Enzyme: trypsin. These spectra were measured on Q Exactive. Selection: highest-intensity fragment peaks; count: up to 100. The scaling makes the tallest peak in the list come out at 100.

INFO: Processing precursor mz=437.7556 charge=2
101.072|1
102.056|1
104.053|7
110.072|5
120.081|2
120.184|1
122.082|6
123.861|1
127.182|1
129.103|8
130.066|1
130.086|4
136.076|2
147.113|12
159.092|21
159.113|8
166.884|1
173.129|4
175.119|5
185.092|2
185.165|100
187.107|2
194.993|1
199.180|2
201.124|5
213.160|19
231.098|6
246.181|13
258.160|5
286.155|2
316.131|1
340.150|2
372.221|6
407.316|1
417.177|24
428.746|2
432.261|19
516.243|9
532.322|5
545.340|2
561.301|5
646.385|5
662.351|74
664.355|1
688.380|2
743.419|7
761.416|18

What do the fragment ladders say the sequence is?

Precursor: m/z 437.7556; charge: 2+; neutral mass: 873.497 Da.

Take water plus a proton (19.018) as the start and read the y series from the C-terminus:
y1 147.113: +128.095 = K
y2 246.181: +99.068 = V
y3 432.261: +186.080 = W
y4 561.301: +129.040 = E
y5 662.351: +101.050 = T
y6 761.416: +99.065 = V
How far from the last y ion to MH+? 113.09 = L/I

Spectrum assigned to LVTEWVK (calc. 873.496 Da). The ladders do not distinguish L from I.

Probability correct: 0.99
Assigned peaks: 147.113 = y1; 246.181 = y2; 432.261 = y3; 561.301 = y4; 662.351 = y5; 761.416 = y6; 213.160 = b2; 129.103 = y1-H2O; 130.086 = y1-NH3; 185.165 = a2; 428.746 = prec-H2O 2+; 173.129 = internal VT-CO; 201.124 = internal VT; 231.098 = internal TE; 258.160 = internal WV-CO; 286.155 = internal WV; 316.131 = internal EW; 417.177 = internal TEW; 516.243 = internal VTEW; 102.056 = Imm-E; 159.092 = Imm-W